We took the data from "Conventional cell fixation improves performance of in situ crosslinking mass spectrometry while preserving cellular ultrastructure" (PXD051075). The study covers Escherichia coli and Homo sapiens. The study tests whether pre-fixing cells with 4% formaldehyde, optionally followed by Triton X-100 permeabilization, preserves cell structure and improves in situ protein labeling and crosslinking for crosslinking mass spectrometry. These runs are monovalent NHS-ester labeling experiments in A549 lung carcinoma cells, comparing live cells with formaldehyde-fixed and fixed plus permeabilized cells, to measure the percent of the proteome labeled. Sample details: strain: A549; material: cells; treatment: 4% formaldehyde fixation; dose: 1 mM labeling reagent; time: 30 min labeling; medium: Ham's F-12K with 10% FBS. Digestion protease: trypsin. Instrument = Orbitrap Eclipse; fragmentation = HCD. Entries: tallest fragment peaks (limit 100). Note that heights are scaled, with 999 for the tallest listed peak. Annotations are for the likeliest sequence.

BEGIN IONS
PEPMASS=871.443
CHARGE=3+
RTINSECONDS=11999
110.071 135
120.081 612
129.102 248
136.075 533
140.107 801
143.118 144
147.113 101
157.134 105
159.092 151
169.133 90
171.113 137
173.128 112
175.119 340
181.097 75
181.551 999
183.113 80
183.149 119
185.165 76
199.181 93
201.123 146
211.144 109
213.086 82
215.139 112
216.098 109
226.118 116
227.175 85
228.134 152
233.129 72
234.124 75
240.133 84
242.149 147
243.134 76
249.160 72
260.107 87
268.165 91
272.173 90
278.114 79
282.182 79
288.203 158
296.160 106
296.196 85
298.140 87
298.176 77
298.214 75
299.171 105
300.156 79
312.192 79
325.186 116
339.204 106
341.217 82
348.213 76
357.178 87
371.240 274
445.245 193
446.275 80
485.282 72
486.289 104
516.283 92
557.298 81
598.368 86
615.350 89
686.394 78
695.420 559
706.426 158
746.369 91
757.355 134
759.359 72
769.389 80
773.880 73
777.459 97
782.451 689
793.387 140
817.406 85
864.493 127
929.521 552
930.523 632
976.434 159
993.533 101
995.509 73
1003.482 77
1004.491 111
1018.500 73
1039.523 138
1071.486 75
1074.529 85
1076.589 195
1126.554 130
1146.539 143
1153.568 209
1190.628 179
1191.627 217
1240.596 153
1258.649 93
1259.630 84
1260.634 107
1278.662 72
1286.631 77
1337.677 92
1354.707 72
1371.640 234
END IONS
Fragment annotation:
175.119: y1
371.240: y3
485.282: y4
598.368: y5
695.420: y6
348.213: y6^2
782.451: y7
929.521: y8
1076.589: y9
1190.628: y10
171.113: b2
268.165: b3
1146.539: b10
1259.630: b11
143.118: a2
298.176: int(SPL)
325.186: int(PLN)
445.245: int(FSPL)
120.081: F immonium
136.075: Y immonium
930.523: y8 iso1
1191.627: y10 iso1
1260.634: b11 iso1
Rank 1: GLPYK(cam)ATENDIYNFFSPLNPVR (confidence 0.55) / GLPYKATEND(cam)IYNFFSPLNPVR (confidence 0.10) / (cam)-GLPYKATENDIYNFFSPLNPVR (confidence 0.05) / GLPYKATE(cam)NDIYNFFSPLNPVR (confidence 0.05)
The fragments leave the site open.
Measured neutral mass: 2611.307 Da